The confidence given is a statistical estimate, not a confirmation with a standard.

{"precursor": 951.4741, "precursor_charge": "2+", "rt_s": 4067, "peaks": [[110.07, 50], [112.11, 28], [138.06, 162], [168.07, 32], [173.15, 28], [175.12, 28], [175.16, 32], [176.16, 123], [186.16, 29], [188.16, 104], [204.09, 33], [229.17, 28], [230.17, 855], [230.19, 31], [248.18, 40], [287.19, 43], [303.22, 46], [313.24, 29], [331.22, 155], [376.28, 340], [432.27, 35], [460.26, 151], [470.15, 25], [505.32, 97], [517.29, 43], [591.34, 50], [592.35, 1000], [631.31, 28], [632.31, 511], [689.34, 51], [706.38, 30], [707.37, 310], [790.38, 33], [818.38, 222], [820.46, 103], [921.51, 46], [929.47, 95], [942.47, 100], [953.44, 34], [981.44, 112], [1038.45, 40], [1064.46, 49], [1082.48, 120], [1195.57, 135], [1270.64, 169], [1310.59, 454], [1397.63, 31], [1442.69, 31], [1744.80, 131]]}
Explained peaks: 230.17 is tag ion | 303.22 is a1+ | 331.22 is b1+ | 376.28 is y1+ | 432.27 is a2+ | 460.26 is b2+ | 505.32 is y2+ | 517.29 is b3+ | 592.35 is y3+ | 632.31 is b4+ | 707.37 is y4+ | 790.38 is a6+ | 818.38 is b6+ | 820.46 is y5+ | 921.51 is y6+ | 942.47 is prec-H2O++ | 953.44 is a7+ | 981.44 is b7+ | 1064.46 is b8-H2O+ | 1082.48 is b8+ | 1195.57 is b9+ | 1270.64 is y9+ | 1310.59 is b10+ | 1397.63 is b11+ | 1442.69 is y11+
Best match: (+229.16)-TEGDGEYTLN(+0.98)SEK(+229.16) - 0.99
Modifications: a TMT 6/10/11-plex tag on the N-terminus, deamidation on N10 and a TMT 6/10/11-plex tag on K13
Elemental formula: C75[13C]8H130N16[15N]2O32
Calculated mass: 1900.9308 Da
Precursor mass error: +1.5 ppm
Intensity explained: 80%
Order not fixed by the main ion series: G5-E6

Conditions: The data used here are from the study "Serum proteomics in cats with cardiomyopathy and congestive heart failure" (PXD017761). The biological source of the sample is Felis catus. The study looks for serum protein biomarkers of feline primary cardiomyopathy with congestive heart failure. Serum from cats with cardiomyopathy and congestive heart failure, cats with asymptomatic cardiomyopathy and healthy cats was compared by TMT-based quantitative proteomics. Each run is a TMT sixplex pool of five samples plus a pooled internal standard. Experimental condition: material: serum. Digestion: trypsin. Spectra from Q Exactive.